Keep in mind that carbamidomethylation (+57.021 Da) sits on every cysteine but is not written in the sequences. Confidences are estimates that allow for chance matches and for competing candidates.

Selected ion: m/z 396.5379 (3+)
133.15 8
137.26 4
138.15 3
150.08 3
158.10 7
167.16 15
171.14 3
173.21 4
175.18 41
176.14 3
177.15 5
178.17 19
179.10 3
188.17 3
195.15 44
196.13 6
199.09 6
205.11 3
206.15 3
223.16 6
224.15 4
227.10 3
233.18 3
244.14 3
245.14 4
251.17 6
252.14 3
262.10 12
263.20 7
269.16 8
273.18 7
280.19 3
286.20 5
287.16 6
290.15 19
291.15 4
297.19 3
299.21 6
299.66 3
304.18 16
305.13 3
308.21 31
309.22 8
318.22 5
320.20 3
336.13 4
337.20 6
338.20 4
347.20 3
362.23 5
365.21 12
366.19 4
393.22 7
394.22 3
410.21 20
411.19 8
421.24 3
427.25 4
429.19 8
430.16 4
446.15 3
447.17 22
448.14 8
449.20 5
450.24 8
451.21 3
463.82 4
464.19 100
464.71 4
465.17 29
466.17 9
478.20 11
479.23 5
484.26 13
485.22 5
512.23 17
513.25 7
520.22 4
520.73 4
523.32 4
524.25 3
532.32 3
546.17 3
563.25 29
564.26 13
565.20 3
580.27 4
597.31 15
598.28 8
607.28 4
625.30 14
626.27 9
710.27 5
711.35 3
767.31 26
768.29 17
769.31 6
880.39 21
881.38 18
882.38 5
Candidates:
1) IGHLGFVCER (99%)
Modified residues: only the fixed ones
Monoisotopic mass: 1186.5917 Da
Intensity explained: 40%
From protein: Serine--glyoxylate transaminase (Tery_3167, Q10ZM9)
Position in protein: 339-348
Taxon: Trichodesmium erythraeum
Observed mass: 1186.592 Da
Residues whose order the peaks leave open: I1-G2
Fragment matches:
b2 171.14
y1 175.18
a3 280.19
b3-H2O 290.15
y2 304.18
b3 308.21
b4 421.24
y3-H2O 446.15
y3-NH3 447.17
y3-NH3 iso1 448.14
y3 464.19
b5 478.20
b5 iso1 479.23
y4 563.25
y4 iso1 564.26
b6 625.30
y5 710.27
y6 767.31
y7 880.39

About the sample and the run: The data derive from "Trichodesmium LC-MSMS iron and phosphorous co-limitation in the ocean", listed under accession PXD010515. The analysed material came from Trichodesmium erythraeum IMS101. Experimental condition: strain: IMS101. Proteins were digested with trypsin. Which instrument? Orbitrap Fusion. Fragment masses are of low resolution, good to about 0.5 m/z.